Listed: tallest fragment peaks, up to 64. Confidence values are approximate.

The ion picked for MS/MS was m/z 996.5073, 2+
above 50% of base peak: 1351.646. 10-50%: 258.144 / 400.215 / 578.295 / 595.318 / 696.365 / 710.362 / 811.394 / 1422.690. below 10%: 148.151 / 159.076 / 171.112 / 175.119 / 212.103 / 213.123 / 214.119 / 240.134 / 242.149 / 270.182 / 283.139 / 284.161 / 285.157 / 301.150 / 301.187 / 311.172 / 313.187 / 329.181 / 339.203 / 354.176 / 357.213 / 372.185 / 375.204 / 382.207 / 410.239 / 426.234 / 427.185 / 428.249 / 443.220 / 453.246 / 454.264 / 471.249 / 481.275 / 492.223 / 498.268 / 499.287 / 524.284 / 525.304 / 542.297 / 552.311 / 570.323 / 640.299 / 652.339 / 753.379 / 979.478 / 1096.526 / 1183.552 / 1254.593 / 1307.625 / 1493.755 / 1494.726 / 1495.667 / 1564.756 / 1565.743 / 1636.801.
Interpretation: SAVVAAAAPASVADDTPPPER
P(correct): 99%
Mods: none; Molecular formula: C85H138N24O31; Precursor error: +2.0 ppm; Intensity explained: 67%; Backbone bonds with an ion: 15 of 20; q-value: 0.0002; Measured neutral mass: 1991.000 Da; Residues whose order the peaks leave open: S1-A2, V12-D14, P18-E20
Peak identities: b2 159.076; internal AV 171.112; y1 175.119; internal AAA 214.119; b3-H2O 240.134; internal VAA 242.149; b3 258.144; internal AVV 270.182; internal AAAA 285.157; internal AAAP 311.172; internal VAAA 313.187; internal ASVA 329.181; b4-H2O 339.203; b4 357.213; b5-H2O 410.239; internal PASVA 426.234; b5 428.249; b6-H2O 481.275; y4 498.268; b6 499.287; b7-H2O 552.311; b7 570.323; y5-NH3 578.295; y5 595.318; y6 696.365; y7 811.394; y10 1096.526; y11 1183.552; y12 1254.593; y13 1351.646; y14 1422.690; y16 1564.756

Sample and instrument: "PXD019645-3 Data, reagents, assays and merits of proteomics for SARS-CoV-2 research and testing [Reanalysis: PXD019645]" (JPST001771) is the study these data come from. Recorded for this sample: material: cells. Protease used: trypsin. What were the spectra measured on? Orbitrap Fusion Lumos.